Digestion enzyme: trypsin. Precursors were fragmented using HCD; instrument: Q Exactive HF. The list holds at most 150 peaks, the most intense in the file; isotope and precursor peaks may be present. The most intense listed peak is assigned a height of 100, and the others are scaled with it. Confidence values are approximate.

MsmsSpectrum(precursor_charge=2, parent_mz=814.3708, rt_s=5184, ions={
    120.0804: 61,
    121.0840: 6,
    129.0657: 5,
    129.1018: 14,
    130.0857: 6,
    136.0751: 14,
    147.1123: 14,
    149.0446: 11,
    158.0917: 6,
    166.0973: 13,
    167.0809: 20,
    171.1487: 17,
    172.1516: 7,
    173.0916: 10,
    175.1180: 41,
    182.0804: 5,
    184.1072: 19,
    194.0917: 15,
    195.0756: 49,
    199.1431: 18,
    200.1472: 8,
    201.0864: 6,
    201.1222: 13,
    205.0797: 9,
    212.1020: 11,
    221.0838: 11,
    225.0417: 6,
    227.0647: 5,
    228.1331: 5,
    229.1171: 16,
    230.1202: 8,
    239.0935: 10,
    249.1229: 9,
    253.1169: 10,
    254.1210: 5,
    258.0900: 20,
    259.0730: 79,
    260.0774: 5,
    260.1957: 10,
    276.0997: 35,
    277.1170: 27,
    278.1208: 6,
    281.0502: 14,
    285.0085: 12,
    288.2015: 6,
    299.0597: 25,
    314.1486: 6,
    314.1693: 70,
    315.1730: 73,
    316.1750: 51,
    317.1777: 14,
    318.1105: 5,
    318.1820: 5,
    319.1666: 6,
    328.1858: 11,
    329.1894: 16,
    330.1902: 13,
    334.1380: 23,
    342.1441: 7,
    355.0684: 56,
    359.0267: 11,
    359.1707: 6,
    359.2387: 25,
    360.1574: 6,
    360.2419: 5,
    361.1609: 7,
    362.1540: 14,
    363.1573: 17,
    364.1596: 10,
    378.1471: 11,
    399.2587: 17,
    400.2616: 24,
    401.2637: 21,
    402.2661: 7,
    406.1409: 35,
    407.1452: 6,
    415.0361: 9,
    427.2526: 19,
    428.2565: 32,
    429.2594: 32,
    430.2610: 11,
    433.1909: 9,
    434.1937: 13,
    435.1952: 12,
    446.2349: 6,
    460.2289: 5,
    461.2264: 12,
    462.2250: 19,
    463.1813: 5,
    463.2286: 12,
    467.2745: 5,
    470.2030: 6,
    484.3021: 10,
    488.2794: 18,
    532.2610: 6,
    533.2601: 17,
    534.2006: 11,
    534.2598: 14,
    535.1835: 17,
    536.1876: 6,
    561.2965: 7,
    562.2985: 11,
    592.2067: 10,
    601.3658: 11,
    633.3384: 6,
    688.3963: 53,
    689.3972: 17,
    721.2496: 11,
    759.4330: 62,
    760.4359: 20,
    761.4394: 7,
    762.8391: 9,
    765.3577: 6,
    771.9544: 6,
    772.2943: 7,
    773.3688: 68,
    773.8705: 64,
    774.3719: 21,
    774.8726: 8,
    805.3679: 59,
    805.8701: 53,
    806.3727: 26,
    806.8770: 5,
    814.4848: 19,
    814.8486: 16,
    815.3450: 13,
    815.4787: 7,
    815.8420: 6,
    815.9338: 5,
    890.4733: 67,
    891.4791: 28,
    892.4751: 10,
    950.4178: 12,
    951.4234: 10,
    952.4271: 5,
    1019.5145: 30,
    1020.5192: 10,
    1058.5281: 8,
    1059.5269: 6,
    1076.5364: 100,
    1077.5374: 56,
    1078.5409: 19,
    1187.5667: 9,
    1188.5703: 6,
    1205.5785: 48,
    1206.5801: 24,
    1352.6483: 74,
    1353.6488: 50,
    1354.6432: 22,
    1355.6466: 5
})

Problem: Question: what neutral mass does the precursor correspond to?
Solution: By the relation M = (m/z − 1.00728) × 2, M is 1626.727 Da.

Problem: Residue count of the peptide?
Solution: Its length is 14 residues.

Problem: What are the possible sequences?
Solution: QM[Oxidation]FEGEMASLEALR [very high]

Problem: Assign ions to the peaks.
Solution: 120.08 -> immonium F; 121.08 -> immonium F M+1; 158.09 -> y1-NH3; 173.09 -> int EA-CO; 175.12 -> y1; 201.09 -> int EA; 201.12 -> int SL; 212.10 -> b2-CH4SO; 249.12 -> int FE-CO; 258.09 -> b2-H2O; 259.07 -> b2-NH3; 260.08 -> b2-NH3 M+1; 276.10 -> b2; 277.12 -> int FE; 278.12 -> int FE M+1; 288.20 -> y2; 314.17 -> int LEA; 318.11 -> int GEM; 334.14 -> int FEG; 359.17 -> b3-CH4SO; 359.24 -> y3; 360.24 -> y3 M+1; 406.14 -> b3-NH3; 407.15 -> b3-NH3 M+1; 427.25 -> int LEAL; 463.18 -> int FEGE; 488.28 -> y4; 534.20 -> b4-H2O; 535.18 -> b4-NH3; 536.19 -> b4-NH3 M+1; 592.21 -> b5-NH3; 601.37 -> y5; 688.40 -> y6; 689.40 -> y6 M+1; 721.25 -> b6-NH3; 759.43 -> y7; 760.44 -> y7 M+1; 761.44 -> y7 M+2; 805.37 -> parent-H2O^2; 805.87 -> parent-H2O^2 M+1; 806.37 -> parent-H2O^2 M+2; 806.88 -> parent-H2O^2 M+3; 890.47 -> y8; 891.48 -> y8 M+1; 892.48 -> y8 M+2; 1019.51 -> y9; 1020.52 -> y9 M+1; 1058.53 -> y10-H2O; 1059.53 -> y10-H2O M+1; 1076.54 -> y10; 1077.54 -> y10 M+1; 1078.54 -> y10 M+2; 1187.57 -> y11-H2O; 1188.57 -> y11-H2O M+1; 1205.58 -> y11; 1206.58 -> y11 M+1; 1352.65 -> y12; 1353.65 -> y12 M+1; 1354.64 -> y12 M+2; 1355.65 -> y12 M+3

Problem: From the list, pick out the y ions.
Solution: y1, y2, y3, y4, y5, y6, y7, y8, y9, y10, y11 and y12.

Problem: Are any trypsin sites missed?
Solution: There are none.

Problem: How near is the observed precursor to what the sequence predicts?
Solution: The m/z calculates to 814.3764, so the error is -6.8 ppm.